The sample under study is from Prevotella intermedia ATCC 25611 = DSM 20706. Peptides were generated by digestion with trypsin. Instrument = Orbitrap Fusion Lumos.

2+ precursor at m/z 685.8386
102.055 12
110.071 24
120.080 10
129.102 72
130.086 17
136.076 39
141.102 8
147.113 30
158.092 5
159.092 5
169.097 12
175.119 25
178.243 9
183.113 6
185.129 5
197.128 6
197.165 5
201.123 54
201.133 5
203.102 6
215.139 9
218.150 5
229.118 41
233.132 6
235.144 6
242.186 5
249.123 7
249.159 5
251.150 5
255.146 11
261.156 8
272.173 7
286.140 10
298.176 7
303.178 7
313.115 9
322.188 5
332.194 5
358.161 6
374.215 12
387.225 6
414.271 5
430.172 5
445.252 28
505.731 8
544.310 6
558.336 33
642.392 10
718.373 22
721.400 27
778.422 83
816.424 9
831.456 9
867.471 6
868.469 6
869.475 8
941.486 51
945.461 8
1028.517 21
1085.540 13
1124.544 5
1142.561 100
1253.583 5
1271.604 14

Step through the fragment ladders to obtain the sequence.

The precursor, m/z 685.8386 with charge state 2+, has neutral mass 1369.663 Da.

Here is the y series, read from the C-terminus and starting from water plus a proton (19.018):
y1 175.119: +156.101 = R
y 303.178: +128.059 = a gap consistent with Q, or A + G
y 374.215: +71.037 = A
y 445.252: +71.037 = A
y 558.336: +113.084 = L/I
y 721.400: +163.064 = Y
y 778.422: +57.022 = G
y 941.486: +163.064 = Y
y 1028.517: +87.031 = S
y 1085.540: +57.023 = G
y 1142.561: +57.021 = G
y 1271.604: +129.043 = E
The whole peptide (MH+) lies 99.07 above the last y ion, matching V

b ions read from the N-terminal end; the starting point is a proton (1.007):
b2 229.118: +228.111 = a gap consistent with D + L/I, or E + V, or M + P
b3 286.140: +57.022 = G

The steps fix VEGGSYGYLAA[128.059 Da]R, where a mass stands for residues that they leave open. Any L could be I.

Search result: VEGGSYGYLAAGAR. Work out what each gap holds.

GA weighs 128.059, for the gap of 128.059.
The whole peptide comes to 1369.663 Da, against 1369.663 measured.

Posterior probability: 99%
Assigned peaks:
102.055  imm(E)
136.076  imm(Y)
158.092  y1-NH3
175.119  y1
185.129  internal LA
201.123  a2
229.118  b2
286.140  b3
303.178  y3
374.215  y4
445.252  y5
558.336  y6
721.400  y7
778.422  y8
941.486  y9
1028.517  y10
1085.540  y11
1124.544  y12-H2O
1142.561  y12
1253.583  y13-H2O
1271.604  y13